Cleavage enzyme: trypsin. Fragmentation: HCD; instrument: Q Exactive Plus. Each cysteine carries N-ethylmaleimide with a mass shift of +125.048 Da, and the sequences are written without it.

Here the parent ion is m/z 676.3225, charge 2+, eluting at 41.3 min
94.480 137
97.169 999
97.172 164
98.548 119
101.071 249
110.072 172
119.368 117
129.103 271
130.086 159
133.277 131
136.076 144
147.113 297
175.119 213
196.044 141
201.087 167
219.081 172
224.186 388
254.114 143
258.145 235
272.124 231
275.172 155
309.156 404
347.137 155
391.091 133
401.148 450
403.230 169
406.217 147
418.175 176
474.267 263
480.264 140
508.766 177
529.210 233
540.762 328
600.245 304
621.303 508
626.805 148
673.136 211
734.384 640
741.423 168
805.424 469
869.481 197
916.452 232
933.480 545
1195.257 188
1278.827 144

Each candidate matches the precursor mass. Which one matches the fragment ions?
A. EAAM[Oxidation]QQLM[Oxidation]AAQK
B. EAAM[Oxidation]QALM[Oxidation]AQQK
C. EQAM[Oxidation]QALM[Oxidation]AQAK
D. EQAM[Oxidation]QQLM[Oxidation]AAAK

B, namely EAAM[Oxidation]QALM[Oxidation]AQQK.

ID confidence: firm
Ions assigned: imm Q 101.071, y1-H2O 129.103, y1-NH3 130.086, y1 147.113, b2 201.087, int. AM[Oxidation] 219.081, b3-H2O 254.114, y2-NH3 258.145, b3 272.124, y2 275.172, int. AM[Oxidation]Q 347.137, b4-H2O 401.148, y3 403.230, int. AAM[Oxidation]Q 418.175, y4 474.267, y9-CH4SO++ 508.766, b5-H2O 529.210, y9++ 540.762, b6-H2O 600.245, y5 621.303, y6 734.384, y7-CH4SO 741.423, y7 805.424, y8-CH4SO 869.481, y8-NH3 916.452, y8 933.480